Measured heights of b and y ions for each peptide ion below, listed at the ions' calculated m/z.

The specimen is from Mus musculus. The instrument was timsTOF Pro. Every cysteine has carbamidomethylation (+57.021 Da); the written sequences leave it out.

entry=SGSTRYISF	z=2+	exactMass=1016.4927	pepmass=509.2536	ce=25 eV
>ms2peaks
#1 (489.24,438) (b5)
#2 (529.27,223) (y4)
#3 (652.30,586) (b6)
#4 (685.37,648) (y5)
#5 (765.39,999) (b7)
#6 (786.41,285) (y6)
#7 (852.42,376) (b8)
#8 (873.45,549) (y7)
#9 (930.47,157) (y8)
$$$$

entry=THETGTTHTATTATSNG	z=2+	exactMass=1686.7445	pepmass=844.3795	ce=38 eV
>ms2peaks
#1 (368.16,426) (b3)
#2 (378.16,524) (y4)
#3 (449.20,646) (y5)
#4 (469.20,901) (b4)
#5 (550.25,999) (y6)
#6 (627.27,634) (b6)
#7 (651.29,658) (y7)
#8 (823.38,779) (y9)
#9 (865.38,439) (b8)
#10 (966.43,609) (b9)
#11 (1037.46,524) (b10)
$$$$

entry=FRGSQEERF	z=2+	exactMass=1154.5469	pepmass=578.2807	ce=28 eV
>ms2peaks
#1 (322.19,852) (y2)
#2 (448.23,789) (b4)
#3 (451.23,999) (y3)
#4 (576.29,358) (b5)
#5 (580.27,599) (y4)
#6 (705.33,536) (b6)
#7 (708.33,736) (y5)
#8 (795.36,221) (y6)
#9 (834.37,242) (b7)
#10 (852.38,463) (y7)
$$$$

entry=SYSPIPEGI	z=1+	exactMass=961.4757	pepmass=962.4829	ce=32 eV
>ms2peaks
#1 (415.22,908) (y4)
#2 (435.19,348) (b4)
#3 (528.30,257) (y5)
#4 (548.27,303) (b5)
#5 (625.36,999) (y6)
#6 (712.39,83) (y7)
#7 (774.37,250) (b7)
#8 (831.39,83) (b8)
$$$$

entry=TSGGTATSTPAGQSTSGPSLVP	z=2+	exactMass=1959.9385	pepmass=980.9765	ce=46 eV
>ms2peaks
#1 (303.13,988) (b4)
#2 (404.18,662) (b5)
#3 (475.21,999) (b6)
#4 (576.26,662) (b7)
#5 (663.29,640) (b8)
#6 (764.34,782) (b9)
#7 (844.44,456) (y9)
#8 (861.39,890) (b10)
#9 (932.43,532) (b11)
#10 (989.45,423) (b12)
$$$$

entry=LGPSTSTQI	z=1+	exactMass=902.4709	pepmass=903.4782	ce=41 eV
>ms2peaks
#1 (456.25,115) (b5)
#2 (543.28,679) (b6)
#3 (549.29,794) (y5)
#4 (644.33,397) (b7)
#5 (733.37,999) (y7)
#6 (772.38,743) (b8)
#7 (790.39,563) (y8)
$$$$

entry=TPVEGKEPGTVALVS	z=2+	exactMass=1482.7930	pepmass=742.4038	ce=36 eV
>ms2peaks
#1 (298.18,565) (b3)
#2 (389.24,695) (y4)
#3 (427.22,662) (b4)
#4 (484.24,608) (b5)
#5 (612.34,640) (b6)
#6 (741.38,999) (b7)
#7 (743.43,793) (y8)
#8 (838.43,271) (b8)
#9 (872.47,109) (y9)
#10 (895.45,250) (b9)
#11 (996.50,673) (b10)
#12 (1057.59,521) (y11)
#13 (1095.57,391) (b11)
$$$$

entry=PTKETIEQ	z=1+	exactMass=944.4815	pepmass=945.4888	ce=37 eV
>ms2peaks
#1 (456.25,936) (b4)
#2 (557.29,472) (b5)
#3 (619.29,574) (y5)
#4 (670.38,999) (b6)
#5 (747.39,315) (y6)
#6 (799.42,268) (b7)
#7 (848.44,425) (y7)
$$$$

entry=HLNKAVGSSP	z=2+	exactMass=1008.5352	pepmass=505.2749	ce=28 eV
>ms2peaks
#1 (347.16,509) (y4)
#2 (365.19,539) (b3)
#3 (493.29,529) (b4)
#4 (564.33,558) (b5)
#5 (645.36,539) (y7)
#6 (663.39,627) (b6)
#7 (720.42,215) (b7)
#8 (759.40,578) (y8)
#9 (807.45,568) (b8)
#10 (872.48,656) (y9)
#11 (894.48,999) (b9)
$$$$

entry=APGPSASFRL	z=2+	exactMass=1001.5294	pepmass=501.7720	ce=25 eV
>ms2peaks
#1 (522.30,837) (y4)
#2 (593.34,999) (y5)
#3 (680.37,712) (y6)
#4 (777.43,337) (y7)
#5 (834.45,537) (y8)
$$$$